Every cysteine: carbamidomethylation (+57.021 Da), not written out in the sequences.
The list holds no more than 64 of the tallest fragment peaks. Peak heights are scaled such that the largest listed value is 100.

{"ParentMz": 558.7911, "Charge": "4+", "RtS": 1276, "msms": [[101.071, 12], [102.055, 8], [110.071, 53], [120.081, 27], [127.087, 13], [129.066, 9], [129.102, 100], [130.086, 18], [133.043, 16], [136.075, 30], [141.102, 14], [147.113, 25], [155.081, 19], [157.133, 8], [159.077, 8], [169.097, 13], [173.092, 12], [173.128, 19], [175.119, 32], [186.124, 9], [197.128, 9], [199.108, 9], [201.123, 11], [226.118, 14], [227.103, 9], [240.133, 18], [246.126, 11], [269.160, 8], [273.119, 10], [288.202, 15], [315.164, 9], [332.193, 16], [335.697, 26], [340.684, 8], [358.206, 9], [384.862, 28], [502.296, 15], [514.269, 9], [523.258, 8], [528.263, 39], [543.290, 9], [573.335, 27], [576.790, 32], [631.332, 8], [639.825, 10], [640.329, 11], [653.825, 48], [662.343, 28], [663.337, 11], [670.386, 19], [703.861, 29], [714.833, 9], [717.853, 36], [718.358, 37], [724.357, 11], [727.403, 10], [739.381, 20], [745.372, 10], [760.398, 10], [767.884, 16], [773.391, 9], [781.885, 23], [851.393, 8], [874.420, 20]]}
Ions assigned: y1 +K (147.113) | y3 +NA (332.193) | y5 +AV (502.296) | y6 +A (573.335) | y7 +P (670.386) | y7^2+ (335.697) | y8 +G (727.403) | b8^2+ (528.263) | b9^2+ +P (576.790) | b9^3+ (384.862) | b11^2+ +PG (653.825) | b12^2+ +Q (717.853) | b14^2+ +AG (781.885) | y1-18 (129.102) | y1-17 (130.086) | y2-17 (201.123) | y3-17 (315.164) | int(AGP) (226.118) | int(PAA) (240.133) | Q immonium (101.071) | E immonium (102.055) | H immonium (110.071) | F immonium (120.081) | b12^2+ iso1 (718.358)
Interpretation: TFRHMRPEPPGQAGPAAVNAK (0.99)
Modifications: none | Elemental formula: C97H154N32O27S | Intensity explained: 55% | Precursor neutral mass: 2231.135 Da

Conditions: Sample details: run type: standard. MS/MS fragmentation: HCD. No biological sample was used; the peptides were synthesised.